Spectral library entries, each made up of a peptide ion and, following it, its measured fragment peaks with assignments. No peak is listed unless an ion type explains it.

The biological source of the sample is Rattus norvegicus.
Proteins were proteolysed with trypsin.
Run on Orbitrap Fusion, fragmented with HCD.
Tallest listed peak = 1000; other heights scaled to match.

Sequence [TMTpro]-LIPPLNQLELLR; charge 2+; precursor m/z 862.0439
(175.119, 142) y1
(305.215, 236) cleaved tag
(390.304, 297) a1
(401.288, 92) y3
(418.299, 1000) b1
(422.240, 38) internal-PPLN
(503.388, 98) a2
(531.383, 641) b2
(550.299, 52) internal-PPLNQ
(596.856, 113) y10^2
(663.383, 40) internal-PPLNQL
(771.473, 44) y6
(885.515, 43) y7
(1095.652, 100) y9
(1174.696, 29) y10-H2O
(1175.681, 132) y10-NH3
(1192.706, 893) y10
(1305.789, 128) y11
Confidence: almost certain, 99%

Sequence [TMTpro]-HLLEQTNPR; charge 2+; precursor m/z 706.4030
(158.093, 148) y1-NH3
(175.119, 350) y1
(255.145, 737) y2-NH3
(272.172, 771) y2
(305.215, 357) cleaved tag
(369.188, 390) y3-NH3
(386.215, 194) y3
(399.246, 204) b4^2
(414.279, 557) a1
(442.274, 1000) b1
(463.276, 192) b5^2
(487.263, 154) y4
(504.794, 217) b6-H2O^2
(527.363, 122) a2
(555.358, 526) b2
(615.321, 732) y5
(668.442, 319) b3
(744.364, 288) y6
(797.485, 339) b4
(857.448, 454) y7
(925.543, 139) b5
(970.532, 606) y8
(1140.633, 119) b7
Confidence: almost certain, 99%